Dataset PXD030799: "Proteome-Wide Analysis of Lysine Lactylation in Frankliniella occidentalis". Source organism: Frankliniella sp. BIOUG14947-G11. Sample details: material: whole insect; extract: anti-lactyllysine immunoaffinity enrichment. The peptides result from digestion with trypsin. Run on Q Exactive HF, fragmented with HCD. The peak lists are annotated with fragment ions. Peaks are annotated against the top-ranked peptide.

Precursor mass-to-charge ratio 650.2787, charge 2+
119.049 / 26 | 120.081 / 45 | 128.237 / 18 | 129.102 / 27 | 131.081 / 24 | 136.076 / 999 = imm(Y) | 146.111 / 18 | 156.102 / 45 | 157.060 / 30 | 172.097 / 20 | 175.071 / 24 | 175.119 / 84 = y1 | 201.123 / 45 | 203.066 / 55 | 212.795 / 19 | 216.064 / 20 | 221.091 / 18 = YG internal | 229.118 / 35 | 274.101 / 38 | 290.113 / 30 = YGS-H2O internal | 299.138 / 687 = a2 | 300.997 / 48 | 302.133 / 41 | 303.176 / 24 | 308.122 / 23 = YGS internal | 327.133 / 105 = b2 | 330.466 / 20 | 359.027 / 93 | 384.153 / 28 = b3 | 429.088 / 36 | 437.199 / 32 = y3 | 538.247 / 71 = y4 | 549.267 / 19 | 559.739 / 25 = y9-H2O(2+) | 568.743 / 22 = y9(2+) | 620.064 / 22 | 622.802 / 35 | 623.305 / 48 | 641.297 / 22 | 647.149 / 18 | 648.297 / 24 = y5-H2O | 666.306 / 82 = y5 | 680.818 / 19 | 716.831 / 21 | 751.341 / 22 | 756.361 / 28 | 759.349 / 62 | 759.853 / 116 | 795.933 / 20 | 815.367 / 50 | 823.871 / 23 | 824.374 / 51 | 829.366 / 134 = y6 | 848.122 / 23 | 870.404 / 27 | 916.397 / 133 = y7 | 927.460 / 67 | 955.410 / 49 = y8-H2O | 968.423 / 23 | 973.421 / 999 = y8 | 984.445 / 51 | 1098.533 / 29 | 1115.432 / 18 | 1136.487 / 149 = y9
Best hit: YYGSYQTMMR, high
Modifications: none
Theoretical neutral mass: 1298.5424 Da
Precursor mass error: +0.4 ppm
Bonds covered: 8 of 9
Cleavage: one end was not made by the enzyme
Order not fixed by the main ion series: none